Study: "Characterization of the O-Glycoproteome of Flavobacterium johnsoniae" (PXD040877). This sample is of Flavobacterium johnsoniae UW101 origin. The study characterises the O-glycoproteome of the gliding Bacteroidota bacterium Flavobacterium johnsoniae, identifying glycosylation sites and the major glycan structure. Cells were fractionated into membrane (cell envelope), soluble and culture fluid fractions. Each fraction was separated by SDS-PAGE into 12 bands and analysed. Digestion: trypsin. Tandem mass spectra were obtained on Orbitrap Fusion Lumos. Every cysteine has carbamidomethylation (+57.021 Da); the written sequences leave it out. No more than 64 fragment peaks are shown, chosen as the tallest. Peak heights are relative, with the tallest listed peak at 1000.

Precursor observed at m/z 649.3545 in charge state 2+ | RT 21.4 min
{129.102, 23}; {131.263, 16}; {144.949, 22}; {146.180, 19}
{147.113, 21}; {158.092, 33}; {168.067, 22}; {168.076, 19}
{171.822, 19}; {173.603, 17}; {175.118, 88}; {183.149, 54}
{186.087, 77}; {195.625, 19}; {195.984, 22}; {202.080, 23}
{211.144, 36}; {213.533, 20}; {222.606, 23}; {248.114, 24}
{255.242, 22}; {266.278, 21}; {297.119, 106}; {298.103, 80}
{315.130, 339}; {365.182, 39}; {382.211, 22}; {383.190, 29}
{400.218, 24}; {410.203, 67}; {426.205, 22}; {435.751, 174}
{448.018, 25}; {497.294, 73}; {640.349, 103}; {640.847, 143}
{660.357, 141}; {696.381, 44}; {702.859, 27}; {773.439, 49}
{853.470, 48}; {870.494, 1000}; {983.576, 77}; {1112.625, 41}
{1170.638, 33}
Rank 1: QGEIPIYGHKR, 99%
Chemical formula: C58H92N18O16 | Calculated mass: 1296.6939 Da | Share of listed intensity explained: 83% | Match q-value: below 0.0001 | Order not shown by the fragments: Q1-G2, G8-K10
What each peak is: y7 at 870.494; b3 at 315.130; y7^2 at 435.751; precursor-NH3^2 at 640.847; y5 at 660.357; b3-H2O at 297.119; precursor-H2O^2 at 640.349; y1 at 175.118; b3-NH3 at 298.103; y8 at 983.576; b2 at 186.087; y4 at 497.294; b4-H2O at 410.203; int IP-CO at 183.149; y6 at 773.439; y7-NH3 at 853.470; int PIYGHK at 696.381; y9 at 1112.625; int IP at 211.144; a2 at 158.092; b2-H2O at 168.076